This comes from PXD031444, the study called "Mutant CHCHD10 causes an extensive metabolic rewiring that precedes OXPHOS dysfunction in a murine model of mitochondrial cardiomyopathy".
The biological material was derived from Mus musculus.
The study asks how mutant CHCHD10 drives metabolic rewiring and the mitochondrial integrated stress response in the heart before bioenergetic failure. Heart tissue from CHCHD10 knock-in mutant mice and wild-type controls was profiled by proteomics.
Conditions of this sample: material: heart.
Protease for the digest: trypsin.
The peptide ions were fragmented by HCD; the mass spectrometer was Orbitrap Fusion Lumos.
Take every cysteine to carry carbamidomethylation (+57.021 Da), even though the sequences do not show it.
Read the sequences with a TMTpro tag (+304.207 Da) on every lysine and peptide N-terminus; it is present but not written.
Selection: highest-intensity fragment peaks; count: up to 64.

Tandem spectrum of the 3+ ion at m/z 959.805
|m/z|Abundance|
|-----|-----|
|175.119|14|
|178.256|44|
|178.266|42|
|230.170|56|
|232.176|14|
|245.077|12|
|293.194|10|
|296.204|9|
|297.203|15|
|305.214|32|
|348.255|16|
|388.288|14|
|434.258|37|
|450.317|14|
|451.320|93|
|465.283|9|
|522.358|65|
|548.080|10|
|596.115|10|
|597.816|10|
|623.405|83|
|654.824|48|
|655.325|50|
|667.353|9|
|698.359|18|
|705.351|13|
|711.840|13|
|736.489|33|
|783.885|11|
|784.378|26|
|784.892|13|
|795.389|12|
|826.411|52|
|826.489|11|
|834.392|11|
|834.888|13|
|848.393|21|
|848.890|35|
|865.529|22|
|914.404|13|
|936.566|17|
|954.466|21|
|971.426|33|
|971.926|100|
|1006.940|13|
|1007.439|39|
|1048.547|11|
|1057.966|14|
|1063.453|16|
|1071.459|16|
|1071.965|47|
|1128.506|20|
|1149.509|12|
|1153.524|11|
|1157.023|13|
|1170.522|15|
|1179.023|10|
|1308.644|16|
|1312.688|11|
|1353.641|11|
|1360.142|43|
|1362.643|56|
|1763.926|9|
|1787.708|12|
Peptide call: EMTERLEDEEEMN[Deamidated]AELTAK
Conf.: probable, 85%
Next best: other (outside chance, 15%)
Mods: deamidation on N13 | Chemical formula: C107[13C]14H199N25[15N]4O46S2 | Intensity explained: 41% | Neutral mass: 2876.393 Da | Residues whose order the peaks leave open: M2-E4, R5-D8, M12-N13
Identified fragments:
cleaved tag	305.214
b1	434.258
y1	451.320
y2	522.358
y3	623.405
b8 2+	654.824
b8 2+ isotope	655.325
y4	736.489
b4	795.389
y12-NH3 2+	834.392
y12-NH3 2+ isotope	834.888
b11 2+	848.393
b11 2+ isotope	848.890
y5	865.529
y6	936.566
b13 2+	971.426
b14 2+	1006.940
b15 2+	1071.459
b8	1308.644